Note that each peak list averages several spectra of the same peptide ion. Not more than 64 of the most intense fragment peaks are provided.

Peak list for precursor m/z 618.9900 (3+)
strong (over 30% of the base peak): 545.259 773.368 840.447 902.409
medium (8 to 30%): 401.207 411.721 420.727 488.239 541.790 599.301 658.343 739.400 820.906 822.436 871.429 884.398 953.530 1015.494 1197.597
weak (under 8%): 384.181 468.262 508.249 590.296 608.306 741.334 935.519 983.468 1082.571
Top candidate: LTNKPNATIEDIGSPER
Reliability: 99%
Formula: C78H131N23O29
Matched intensity: 97%
Backbone bonds with an ion: 10 of 16
Order not shown by the fragments: N3-A7, P15-R17
Interpreted peaks: 384.181 (y3-NH3); 401.207 (y3); 411.721 (b8-H2O++); 420.727 (b8++); 468.262 (b9-H2O++); 488.239 (y4); 508.249 (y9++); 541.790 (b10++); 545.259 (y5); 590.296 (b11-H2O++); 599.301 (b11++); 658.343 (y6); 739.400 (b7); 773.368 (y7); 820.906 (y15++); 822.436 (b8-H2O); 840.447 (b8); 871.429 (y16++); 884.398 (y8-H2O); 902.409 (y8); 935.519 (b9-H2O); 953.530 (b9); 1015.494 (y9); 1082.571 (b10); 1197.597 (b11)

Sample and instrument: The sample was obtained from Zea mays. Ions fragmented via CID.